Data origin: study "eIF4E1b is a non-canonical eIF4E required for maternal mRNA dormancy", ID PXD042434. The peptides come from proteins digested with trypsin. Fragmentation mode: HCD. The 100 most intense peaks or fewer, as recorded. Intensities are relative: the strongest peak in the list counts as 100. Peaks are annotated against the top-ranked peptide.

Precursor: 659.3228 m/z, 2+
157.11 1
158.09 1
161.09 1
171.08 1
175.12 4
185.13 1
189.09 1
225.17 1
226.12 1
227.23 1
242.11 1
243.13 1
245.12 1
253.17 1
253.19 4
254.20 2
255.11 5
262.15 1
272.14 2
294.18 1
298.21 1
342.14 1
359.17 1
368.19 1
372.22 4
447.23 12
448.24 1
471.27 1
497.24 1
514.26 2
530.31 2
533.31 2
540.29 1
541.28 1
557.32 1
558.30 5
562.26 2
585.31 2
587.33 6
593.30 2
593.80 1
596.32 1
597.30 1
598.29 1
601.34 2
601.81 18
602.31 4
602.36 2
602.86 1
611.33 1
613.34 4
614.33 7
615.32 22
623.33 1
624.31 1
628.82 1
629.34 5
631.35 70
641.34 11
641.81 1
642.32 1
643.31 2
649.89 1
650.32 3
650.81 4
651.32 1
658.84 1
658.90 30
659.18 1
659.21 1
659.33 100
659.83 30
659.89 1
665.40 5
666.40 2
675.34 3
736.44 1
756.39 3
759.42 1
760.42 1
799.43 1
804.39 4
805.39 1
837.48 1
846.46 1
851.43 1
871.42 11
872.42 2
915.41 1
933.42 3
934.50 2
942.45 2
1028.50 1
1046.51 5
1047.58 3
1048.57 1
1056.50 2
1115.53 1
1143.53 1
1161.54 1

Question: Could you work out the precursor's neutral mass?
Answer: 1316.631 Da, from (m/z − 1.00728) × 2.

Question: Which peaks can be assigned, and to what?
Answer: 175.12: y1; 262.15: y2; 447.23: y4; 562.26: y5; 675.34: y6; 804.39: y7; 1046.51: y9; 601.81: y10^2; 272.14: b2; 514.26: b4; 643.31: b5; 756.39: b6; 871.42: b7; 942.45: b8; 1056.50: b9; 1143.53: b10; 157.11: y1-H2O; 158.09: y1-NH3; 245.12: y2-NH3; 359.17: y3-NH3; 915.41: y8-H2O; 1028.50: y9-H2O; 593.30: y10-NH3^2; 255.11: b2-NH3; 368.19: b3-NH3; 497.24: b4-NH3; 1115.53: a10; 650.32: p-H2O^2; 650.81: p-NH3^2; 659.33: p^2; 448.24: y4+i; 593.80: y10-NH3^2+i; 602.31: y10^2+i; 651.32: p-NH3^2+i; 659.83: p^2+i; 805.39: y7+i; 872.42: b7+i

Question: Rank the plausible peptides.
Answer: DRLEELDANSR
Assignment confidence: high

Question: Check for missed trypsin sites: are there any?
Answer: The count is 1, after R2.

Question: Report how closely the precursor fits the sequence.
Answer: Error in ppm: -0.8 (calculated m/z 659.3233).

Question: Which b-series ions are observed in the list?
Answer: b2, b4, b5, b6, b7, b8, b9 and b10.